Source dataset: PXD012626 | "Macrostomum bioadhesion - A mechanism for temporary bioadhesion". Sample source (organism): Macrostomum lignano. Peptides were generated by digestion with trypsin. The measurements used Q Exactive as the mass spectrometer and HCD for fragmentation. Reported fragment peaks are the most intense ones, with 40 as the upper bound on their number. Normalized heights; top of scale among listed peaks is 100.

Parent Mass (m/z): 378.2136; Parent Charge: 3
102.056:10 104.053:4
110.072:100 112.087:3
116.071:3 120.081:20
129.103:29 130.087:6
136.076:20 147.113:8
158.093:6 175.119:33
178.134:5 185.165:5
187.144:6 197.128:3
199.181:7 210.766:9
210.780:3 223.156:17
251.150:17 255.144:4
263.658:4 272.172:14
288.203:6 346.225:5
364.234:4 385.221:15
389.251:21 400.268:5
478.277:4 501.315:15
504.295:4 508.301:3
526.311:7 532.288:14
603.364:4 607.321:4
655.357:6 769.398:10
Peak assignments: 175.12 [y1] | 288.20 [y2] | 389.25 [y3] | 526.31 [y4] | 263.66 [y4²⁺] | 655.36 [y5] | 769.40 [y6] | 251.15 [b2] | 364.23 [b3] | 478.28 [b4] | 607.32 [b5] | 158.09 [y1-NH3] | 508.30 [y4-H2O] | 255.14 [y4-NH3²⁺] | 346.23 [b3-H2O] | 223.16 [a2] | 102.06 [Imm-E] | 110.07 [Imm-H] | 112.09 [Imm-R-NH3]
Possible sequences:
1. HLINEHTIR	0.99
Calculated mass: 1131.6149 Da
Precursor mass error: +3.6 ppm
Neutral mass: 1131.619 Da